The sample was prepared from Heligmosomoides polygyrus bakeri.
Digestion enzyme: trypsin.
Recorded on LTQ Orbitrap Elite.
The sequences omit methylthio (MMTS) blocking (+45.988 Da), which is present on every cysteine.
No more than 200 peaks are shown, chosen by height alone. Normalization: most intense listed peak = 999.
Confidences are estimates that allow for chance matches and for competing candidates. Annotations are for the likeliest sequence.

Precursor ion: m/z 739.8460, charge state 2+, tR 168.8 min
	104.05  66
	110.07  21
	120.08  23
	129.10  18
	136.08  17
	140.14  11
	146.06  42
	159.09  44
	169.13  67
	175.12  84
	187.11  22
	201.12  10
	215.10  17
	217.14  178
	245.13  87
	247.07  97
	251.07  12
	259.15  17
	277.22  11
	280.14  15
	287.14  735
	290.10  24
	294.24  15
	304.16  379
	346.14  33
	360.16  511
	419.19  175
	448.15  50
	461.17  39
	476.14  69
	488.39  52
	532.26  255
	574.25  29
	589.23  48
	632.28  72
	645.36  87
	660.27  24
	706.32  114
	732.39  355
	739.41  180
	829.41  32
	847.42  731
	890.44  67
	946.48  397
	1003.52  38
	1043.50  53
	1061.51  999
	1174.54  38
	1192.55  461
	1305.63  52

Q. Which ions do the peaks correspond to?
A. 175.12 [y1 +R]; 304.16 [y2 +E]; 419.19 [y3 +D]; 645.36 [y5 +IL]; 732.39 [y6 +S]; 847.42 [y7 +D]; 946.48 [y8 +V]; 1061.51 [y9 +D]; 1192.55 [y10 +M]; 1305.63 [y11 +L]; 287.14 [b2 +(+42.01)-ML]; 632.28 [b5 +MDV]; 829.41 [y7-18]; 1043.50 [y9-18]; 1174.54 [y10-18]; 146.06 [a1]; 259.15 [a2]; 187.11 [int(DV-28)]; 201.12 [int(SI)]; 215.10 [int(DV)]; 247.07 [int(MD)]; 346.14 [int(MDV)]; 360.16 [int(LMD)]; 461.17 [int(MDVD)]; 104.05 [imm M]

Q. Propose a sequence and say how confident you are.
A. (+42.01)-MLMDVDSILDER - 99%

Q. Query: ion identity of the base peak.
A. The identity of the m/z 1061.51 peak is y9: the last 9 residues (DVDSILDER), charge 1+.

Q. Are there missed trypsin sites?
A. Missed cleavages: none.